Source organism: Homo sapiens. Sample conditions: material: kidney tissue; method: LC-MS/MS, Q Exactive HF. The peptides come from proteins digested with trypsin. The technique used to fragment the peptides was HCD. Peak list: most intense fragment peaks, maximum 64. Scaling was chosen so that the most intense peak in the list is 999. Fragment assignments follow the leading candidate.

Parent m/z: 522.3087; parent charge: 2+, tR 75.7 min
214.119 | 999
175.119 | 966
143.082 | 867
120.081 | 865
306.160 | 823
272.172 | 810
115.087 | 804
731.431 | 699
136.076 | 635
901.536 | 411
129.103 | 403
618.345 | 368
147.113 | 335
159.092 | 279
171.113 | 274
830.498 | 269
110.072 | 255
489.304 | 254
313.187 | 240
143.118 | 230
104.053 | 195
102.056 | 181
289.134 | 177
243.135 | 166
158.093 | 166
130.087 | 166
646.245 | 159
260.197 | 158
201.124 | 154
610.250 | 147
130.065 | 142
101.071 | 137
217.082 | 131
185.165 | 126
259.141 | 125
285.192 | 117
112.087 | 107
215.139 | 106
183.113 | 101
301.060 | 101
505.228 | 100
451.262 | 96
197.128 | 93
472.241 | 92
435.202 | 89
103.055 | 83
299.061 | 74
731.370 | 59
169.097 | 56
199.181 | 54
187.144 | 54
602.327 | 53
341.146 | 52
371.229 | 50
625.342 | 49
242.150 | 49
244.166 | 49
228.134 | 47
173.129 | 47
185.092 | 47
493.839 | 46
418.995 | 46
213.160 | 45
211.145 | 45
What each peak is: imm Q = 101.071, imm E = 102.056, a1 = 115.087, y1-H2O = 129.103, y1-NH3 = 130.087, b1 = 143.082, y1 = 147.113, b2 = 214.119, y2 = 260.197, a3 = 285.192, b3 = 313.187, y3-NH3 = 371.229, internal-LETQ = 472.241, y4 = 489.304, y5 = 618.345, y6 = 731.431, y7 = 830.498, y8 = 901.536
Shortlist:
1) (+43.01)-VAVLETQLK: 99%
Mods: carbamylation on the N-terminus
Precursor error: +0.6 ppm
Bonds covered: 7 of 8
Protein: KN motif and ankyrin repeat domain-containing protein 2 (KANK2, Q63ZY3)
Position in protein: 289-297
Order not fixed by the main ion series: T6-Q7